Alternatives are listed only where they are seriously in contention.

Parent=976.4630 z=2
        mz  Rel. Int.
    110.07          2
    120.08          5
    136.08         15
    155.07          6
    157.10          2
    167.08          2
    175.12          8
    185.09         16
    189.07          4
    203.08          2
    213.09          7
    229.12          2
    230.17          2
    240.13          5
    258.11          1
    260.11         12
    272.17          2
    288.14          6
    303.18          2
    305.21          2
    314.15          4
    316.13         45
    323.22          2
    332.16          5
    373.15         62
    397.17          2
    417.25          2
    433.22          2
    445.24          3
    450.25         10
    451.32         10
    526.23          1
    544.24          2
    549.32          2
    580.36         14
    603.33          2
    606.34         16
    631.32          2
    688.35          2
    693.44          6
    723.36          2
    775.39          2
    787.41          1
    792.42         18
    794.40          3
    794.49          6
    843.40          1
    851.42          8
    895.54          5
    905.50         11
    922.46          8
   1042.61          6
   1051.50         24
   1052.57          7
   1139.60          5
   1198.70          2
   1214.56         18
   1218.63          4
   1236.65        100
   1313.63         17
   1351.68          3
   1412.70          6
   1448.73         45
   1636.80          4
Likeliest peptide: [Acetyl]-AAMGMPDPSFLWGVFQR [99%]
Mods: acetylation on the N-terminus | Mass error: -0.3 ppm | Matched intensity: 69% | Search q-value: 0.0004 | From protein: Programmed cell death protein 6 (LOC103064122, A0A9F5MXQ9) | Protein positions: 2-18 | Protein's organism: Python bivittatus | Observed mass: 1950.911 Da | Residues whose order the peaks leave open: A1-A2
Identified fragments: 175.12 is y1, 303.18 is y2, 450.25 is y3, 549.32 is y4, 606.34 is y5, 792.42 is y6, 905.50 is y7, 1052.57 is y8, 1139.60 is y9, 1236.65 is y10, 1351.68 is y11, 1448.73 is y12, 1636.80 is y14, 185.09 is b2, 316.13 is b3, 373.15 is b4, 433.22 is y3-NH3, 775.39 is y6-NH3, 167.08 is b2-H2O, 157.10 is a2, 288.14 is a3, 189.07 is internal MG, 203.08 is internal AM, 213.09 is internal PD, 260.11 is internal AMG, 314.15 is internal PSF-H2O, 332.16 is internal PSF, 397.17 is internal PDPS, 445.24 is internal PSFL, 544.24 is internal PDPSF, 631.32 is internal PSFLW, 688.35 is internal PSFLWG, 120.08 is F immonium

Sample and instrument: The sample is from Python bivittatus. Sample details: material: heart ventricle tissue; mixed: pooled feeding timepoints (TMT multiplex). The peptides result from digestion with trypsin. Data acquired on Q Exactive HF-X. The peak lists were processed by MaxQuant, which moves fragments of known charge to their 1+ m/z.